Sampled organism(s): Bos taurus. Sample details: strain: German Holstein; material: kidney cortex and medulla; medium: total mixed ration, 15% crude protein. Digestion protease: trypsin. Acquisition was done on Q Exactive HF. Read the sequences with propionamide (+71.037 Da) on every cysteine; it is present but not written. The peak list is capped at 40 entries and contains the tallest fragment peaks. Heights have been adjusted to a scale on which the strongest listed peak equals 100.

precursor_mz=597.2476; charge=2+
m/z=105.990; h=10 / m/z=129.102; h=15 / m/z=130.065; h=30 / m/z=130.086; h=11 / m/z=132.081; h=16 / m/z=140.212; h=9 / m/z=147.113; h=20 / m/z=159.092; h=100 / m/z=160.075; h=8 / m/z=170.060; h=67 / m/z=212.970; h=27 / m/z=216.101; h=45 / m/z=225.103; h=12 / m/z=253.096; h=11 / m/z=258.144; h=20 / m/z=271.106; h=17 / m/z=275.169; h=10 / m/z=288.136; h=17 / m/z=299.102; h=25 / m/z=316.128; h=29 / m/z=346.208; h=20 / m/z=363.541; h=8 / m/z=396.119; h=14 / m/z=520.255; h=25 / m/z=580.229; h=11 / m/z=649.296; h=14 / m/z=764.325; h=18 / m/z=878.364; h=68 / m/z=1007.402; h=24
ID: WENDECAQK [almost certain, 99%]
Modified residues: only the fixed ones
Theoretical neutral mass: 1192.4819 Da
Share of listed intensity explained: 56%
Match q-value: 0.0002
Species: Bos taurus
Precursor neutral mass: 1192.481 Da
Residues the ladder does not order: none
Interpreted peaks: y1-H2O 129.102; y1-NH3 130.086; y1 147.113; imm(W) 159.092; y2-NH3 258.144; y2 275.169; a2 288.136; b2 316.128; y3 346.208; y4 520.255; y5 649.296; y6 764.325; y7 878.364; y8 1007.402